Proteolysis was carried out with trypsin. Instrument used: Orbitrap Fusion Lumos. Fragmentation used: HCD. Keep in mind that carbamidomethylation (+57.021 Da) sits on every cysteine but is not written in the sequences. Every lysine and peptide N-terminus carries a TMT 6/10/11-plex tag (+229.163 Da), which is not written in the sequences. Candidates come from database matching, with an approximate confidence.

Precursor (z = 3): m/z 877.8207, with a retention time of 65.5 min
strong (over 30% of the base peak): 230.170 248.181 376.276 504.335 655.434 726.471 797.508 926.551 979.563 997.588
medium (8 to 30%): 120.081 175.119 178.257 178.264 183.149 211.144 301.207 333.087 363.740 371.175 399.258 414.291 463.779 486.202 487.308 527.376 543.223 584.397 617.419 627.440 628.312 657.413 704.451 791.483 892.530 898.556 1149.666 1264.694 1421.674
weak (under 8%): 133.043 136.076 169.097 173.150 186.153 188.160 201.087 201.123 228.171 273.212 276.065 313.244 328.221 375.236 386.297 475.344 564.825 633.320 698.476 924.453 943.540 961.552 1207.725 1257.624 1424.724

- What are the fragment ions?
  y_1 +K at 376.276; y_2 +Q at 504.335; y_3 +L at 617.419; y_4 +S at 704.451; y_5 +S at 791.483; y_6 +T at 892.530; y_7 +S at 979.563; y_9 +GL at 1149.666; y_10 +D at 1264.694; y_11 +C at 1424.724; b_1 +A at 301.207; b_2 +I at 414.291; b_3 +L at 527.376; b_4 +G at 584.397; b_5 +A at 655.434; b_6 +A at 726.471; b_7 +A at 797.508; b_8 +E at 926.551; b_9 +A at 997.588; b_11 +PL at 1207.725; y_2-NH3 at 487.308; y_7-H2O at 961.552; a_1 at 273.212; a_2 at 386.297; a_5 at 627.440; a_6 at 698.476; a_8 at 898.556; internal-AP at 169.097; internal-PL-CO at 183.149; internal-AE at 201.087; internal-LS at 201.123; internal-PL at 211.144; internal-CD at 276.065; internal-CDG at 333.087; internal-PLC at 371.175; internal-PLCD at 486.202; internal-PLCDG at 543.223; imm. C(cam) at 133.043; tag ion at 230.170

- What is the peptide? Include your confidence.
  AILGAAAEAPLCDGLSTSSLQK - 99%

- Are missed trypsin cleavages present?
  No missed cleavages.

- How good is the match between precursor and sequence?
  Taking 877.8191 as the calculated m/z, the error equals +1.8 ppm.

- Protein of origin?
  Liprin-beta-1 isoform X1 (Ppfibp1, A0A9J7H8G1), residues 417 to 438; the same sequence is also encoded elsewhere (other genes: 1).